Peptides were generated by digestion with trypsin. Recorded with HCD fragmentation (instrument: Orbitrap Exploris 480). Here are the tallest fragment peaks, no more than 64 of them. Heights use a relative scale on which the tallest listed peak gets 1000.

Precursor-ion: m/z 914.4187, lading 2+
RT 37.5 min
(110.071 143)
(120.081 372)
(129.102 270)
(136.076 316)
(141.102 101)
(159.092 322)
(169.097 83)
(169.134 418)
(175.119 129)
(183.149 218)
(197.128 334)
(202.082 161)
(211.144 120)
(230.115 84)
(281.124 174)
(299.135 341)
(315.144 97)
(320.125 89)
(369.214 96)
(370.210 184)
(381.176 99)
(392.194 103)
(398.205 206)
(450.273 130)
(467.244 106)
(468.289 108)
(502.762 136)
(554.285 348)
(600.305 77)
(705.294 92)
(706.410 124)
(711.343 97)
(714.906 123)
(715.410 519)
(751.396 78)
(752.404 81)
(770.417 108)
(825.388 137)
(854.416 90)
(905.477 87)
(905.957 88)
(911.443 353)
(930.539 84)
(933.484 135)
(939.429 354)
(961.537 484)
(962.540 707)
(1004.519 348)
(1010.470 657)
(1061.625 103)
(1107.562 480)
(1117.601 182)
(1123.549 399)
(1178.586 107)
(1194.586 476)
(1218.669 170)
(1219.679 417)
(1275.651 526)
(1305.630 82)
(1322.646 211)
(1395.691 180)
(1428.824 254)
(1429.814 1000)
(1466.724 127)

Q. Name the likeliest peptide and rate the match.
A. {"GDFWQALANNGNTYTR": "fairly confident"}

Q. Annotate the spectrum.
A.
mz,ion
175.119,y1
711.343,y6
825.388,y7
939.429,y8
1010.470,y9
1123.549,y10
1194.586,y11
1322.646,y12
320.125,b3
705.294,b6
1305.630,y12-17
370.210,int ALAN
120.081,F immonium
136.076,Y immonium
159.092,W immonium
Likely also present: QRLSDLGYAIYDAPAPVGSYVQCVR (3+, m/z 914.47): b7 770.417, y7 854.416, y8 911.443, b8 933.484, b9 1004.519, y10 1107.562, b10 1117.601, y12 1275.651, b12 1395.691, b13 1466.724